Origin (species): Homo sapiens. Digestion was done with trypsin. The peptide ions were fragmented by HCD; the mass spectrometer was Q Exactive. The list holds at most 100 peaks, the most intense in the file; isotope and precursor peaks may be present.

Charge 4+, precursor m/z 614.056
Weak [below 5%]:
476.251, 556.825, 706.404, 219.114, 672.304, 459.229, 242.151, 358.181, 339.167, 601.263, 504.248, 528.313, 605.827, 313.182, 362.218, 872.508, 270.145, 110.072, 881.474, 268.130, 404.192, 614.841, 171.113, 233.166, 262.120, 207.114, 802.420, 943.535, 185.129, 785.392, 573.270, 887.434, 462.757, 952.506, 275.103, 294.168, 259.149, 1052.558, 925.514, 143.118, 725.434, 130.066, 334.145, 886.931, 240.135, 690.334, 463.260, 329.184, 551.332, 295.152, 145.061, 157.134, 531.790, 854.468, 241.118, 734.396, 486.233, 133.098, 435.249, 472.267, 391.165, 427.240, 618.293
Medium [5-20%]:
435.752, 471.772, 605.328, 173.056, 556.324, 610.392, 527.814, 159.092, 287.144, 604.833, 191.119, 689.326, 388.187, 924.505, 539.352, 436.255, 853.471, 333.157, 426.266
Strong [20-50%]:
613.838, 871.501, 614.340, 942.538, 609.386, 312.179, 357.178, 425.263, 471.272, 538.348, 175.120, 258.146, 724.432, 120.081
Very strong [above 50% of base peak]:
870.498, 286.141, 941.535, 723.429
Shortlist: no confident match